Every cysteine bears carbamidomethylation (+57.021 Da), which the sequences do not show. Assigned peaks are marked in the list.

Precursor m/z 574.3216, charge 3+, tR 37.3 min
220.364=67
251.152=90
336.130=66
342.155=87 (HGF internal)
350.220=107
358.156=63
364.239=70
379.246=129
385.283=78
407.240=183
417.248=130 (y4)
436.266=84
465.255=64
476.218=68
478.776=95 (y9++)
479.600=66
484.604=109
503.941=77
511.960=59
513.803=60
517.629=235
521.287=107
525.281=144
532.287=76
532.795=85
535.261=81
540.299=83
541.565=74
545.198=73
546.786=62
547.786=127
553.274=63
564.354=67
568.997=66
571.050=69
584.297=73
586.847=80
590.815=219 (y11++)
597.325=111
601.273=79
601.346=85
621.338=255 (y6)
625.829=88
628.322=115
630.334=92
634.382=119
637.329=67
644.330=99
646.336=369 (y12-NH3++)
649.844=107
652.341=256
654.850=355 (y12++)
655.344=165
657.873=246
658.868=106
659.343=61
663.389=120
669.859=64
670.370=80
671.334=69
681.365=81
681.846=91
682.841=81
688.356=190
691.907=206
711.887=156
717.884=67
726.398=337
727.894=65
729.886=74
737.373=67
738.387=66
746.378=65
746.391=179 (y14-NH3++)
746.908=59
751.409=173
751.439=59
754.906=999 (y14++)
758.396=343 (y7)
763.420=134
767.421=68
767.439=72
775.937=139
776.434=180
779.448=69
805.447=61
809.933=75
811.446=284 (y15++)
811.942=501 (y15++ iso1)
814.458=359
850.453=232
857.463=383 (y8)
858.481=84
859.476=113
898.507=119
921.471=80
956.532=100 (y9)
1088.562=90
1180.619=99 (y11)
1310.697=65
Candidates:
* VLSIQSHVVHGFVGNK - 99%
Formula: C78H125N23O21
Intensity explained: 33%
Backbone bonds with an ion: 9 of 15
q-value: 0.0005
Neutral mass: 1719.943 Da

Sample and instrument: organism=Adineta vaga. The sample: material: whole animal soluble protein extract. Digestion of the proteins employed trypsin. MS/MS acquired on timsTOF Pro.